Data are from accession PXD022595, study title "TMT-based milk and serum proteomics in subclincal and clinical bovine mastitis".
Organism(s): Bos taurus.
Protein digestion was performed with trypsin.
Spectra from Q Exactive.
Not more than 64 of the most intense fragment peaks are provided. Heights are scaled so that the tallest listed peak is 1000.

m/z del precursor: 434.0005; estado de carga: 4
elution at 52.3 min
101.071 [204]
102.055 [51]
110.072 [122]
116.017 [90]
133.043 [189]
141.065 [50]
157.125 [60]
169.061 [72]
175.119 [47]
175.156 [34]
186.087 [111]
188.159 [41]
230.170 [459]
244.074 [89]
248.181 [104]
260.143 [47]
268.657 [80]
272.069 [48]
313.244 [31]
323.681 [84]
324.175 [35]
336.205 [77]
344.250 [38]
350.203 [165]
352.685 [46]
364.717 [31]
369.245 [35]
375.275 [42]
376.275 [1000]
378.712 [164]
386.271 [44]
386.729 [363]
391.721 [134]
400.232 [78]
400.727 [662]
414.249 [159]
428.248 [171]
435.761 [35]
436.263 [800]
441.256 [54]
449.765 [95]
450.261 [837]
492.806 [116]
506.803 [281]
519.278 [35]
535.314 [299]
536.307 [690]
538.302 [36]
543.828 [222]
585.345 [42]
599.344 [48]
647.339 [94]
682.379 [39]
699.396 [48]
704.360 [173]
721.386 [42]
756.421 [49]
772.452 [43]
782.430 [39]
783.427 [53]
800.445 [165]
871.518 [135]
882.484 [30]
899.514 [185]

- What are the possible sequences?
  1. [TMT6plex]-RPSETVIGQC[Carbamidomethyl]K[TMT6plex] (99%)

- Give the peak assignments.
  [(101.071, "immonium Q"), (102.055, "immonium E"), (133.043, "immonium C(cam)"), (186.087, "int GQ"), (230.170, "tag ion"), (260.143, "y2-NH3²⁺"), (268.657, "y2²⁺"), (324.175, "y3-NH3²⁺"), (350.203, "b4²⁺"), (352.685, "y4-NH3²⁺"), (376.275, "y1"), (386.271, "b1"), (391.721, "b5-H2O²⁺"), (400.727, "b5²⁺"), (441.256, "b6-H2O²⁺"), (450.261, "b6²⁺"), (506.803, "b7²⁺"), (519.278, "y2-NH3"), (535.314, "b8²⁺"), (536.307, "y2"), (599.344, "b9²⁺"), (647.339, "y3-NH3"), (699.396, "b4"), (704.360, "y4-NH3"), (721.386, "y4"), (772.452, "a5"), (782.430, "b5-H2O"), (783.427, "b5-NH3"), (800.445, "b5"), (871.518, "a6"), (882.484, "b6-NH3"), (899.514, "b6")]

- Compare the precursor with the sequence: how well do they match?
  The mass error is +1.2 ppm, as the calculated m/z is 434.0000.